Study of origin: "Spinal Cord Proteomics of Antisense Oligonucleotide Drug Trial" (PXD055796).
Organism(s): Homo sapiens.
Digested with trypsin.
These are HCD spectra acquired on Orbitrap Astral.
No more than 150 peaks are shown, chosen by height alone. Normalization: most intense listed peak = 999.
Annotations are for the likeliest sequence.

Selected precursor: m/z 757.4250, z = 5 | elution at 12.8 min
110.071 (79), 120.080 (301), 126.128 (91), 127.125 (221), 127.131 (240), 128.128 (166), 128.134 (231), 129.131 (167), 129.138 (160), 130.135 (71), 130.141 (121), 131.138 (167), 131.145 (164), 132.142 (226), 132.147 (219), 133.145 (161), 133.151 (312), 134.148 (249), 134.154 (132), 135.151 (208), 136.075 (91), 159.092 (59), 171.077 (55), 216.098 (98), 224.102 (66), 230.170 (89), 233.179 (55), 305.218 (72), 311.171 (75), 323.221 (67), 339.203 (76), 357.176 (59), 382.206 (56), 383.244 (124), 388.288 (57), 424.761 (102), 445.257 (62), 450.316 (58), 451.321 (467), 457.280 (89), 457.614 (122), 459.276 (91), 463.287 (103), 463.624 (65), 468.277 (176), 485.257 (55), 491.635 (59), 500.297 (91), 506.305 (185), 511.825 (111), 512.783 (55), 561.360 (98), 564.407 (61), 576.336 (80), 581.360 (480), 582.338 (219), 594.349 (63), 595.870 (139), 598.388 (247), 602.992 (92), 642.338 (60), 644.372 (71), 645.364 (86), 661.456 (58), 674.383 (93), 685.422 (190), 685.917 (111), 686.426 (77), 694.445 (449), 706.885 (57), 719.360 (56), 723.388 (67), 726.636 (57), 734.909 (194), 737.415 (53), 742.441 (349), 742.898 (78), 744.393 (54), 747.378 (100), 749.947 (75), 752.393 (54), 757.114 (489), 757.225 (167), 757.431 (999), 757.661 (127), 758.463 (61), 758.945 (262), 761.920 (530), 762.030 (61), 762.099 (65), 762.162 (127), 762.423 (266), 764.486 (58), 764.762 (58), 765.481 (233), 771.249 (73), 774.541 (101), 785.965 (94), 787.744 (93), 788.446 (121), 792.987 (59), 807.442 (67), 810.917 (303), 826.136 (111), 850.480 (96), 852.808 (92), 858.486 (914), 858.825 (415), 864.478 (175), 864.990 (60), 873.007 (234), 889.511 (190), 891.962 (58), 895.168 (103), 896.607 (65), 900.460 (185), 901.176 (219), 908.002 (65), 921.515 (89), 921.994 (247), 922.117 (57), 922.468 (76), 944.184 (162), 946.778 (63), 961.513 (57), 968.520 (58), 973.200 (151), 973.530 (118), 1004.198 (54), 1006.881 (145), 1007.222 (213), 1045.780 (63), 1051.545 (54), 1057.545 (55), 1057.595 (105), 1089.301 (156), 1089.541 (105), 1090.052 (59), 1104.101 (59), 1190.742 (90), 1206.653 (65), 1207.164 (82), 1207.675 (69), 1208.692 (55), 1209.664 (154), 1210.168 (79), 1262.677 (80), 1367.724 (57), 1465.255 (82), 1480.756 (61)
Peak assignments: 451.321 -> y1 +K(+304.21), 564.407 -> y2 +I, 661.456 -> y3 +P, 774.541 -> y4 +L, 785.965 -> y10(2+), 850.480 -> y11(2+) +E, 908.002 -> y12(2+) +D, 764.762 -> y16(3+), 788.446 -> y17(3+) +A, 826.136 -> y18(3+) +I, 858.486 -> y19(3+) +P, 901.176 -> y20(3+) +Q, 944.184 -> y21(3+) +E, 973.200 -> y22(3+) +S, 1006.881 -> y23(3+) +T, 468.277 -> b1 +(+304.21)-Y, 581.360 -> b2 +L, 694.445 -> b3 +I, 765.481 -> b4 +A, 757.431 -> p(5+), 339.203 -> int. QPI, 110.071 -> immonium H, 136.075 -> immonium Y, 159.092 -> immonium W, 126.128 -> tag reporter, 127.125 -> tag reporter, 127.131 -> tag reporter, 128.128 -> tag reporter, 128.134 -> tag reporter, 129.131 -> tag reporter, 129.138 -> tag reporter, 130.135 -> tag reporter, 130.141 -> tag reporter, 131.138 -> tag reporter, 131.145 -> tag reporter, 132.142 -> tag reporter, 132.147 -> tag reporter, 133.145 -> tag reporter, 133.151 -> tag reporter, 134.148 -> tag reporter, 134.154 -> tag reporter, 135.151 -> tag reporter, 858.825 -> y19(3+) 13C, 973.530 -> y22(3+) 13C, 1007.222 -> y23(3+) 13C
Hits: {"(+304.21)-YLIATSEQPIAALHRDEWLRPEDLPIK(+304.21)": "firm, 99%"}
Modifications: a TMTpro tag on the N-terminus and a TMTpro tag on K27
Chemical formula: C161[13C]14H278N40[15N]4O48
Precursor mass error: -3.4 ppm
Matched intensity: 45%
Bond coverage: 18 of 26
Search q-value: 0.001
From protein: Serine--tRNA ligase, cytoplasmic (SARS1, P49591)
Residues: 267-293
Precursor neutral mass: 3782.089 Da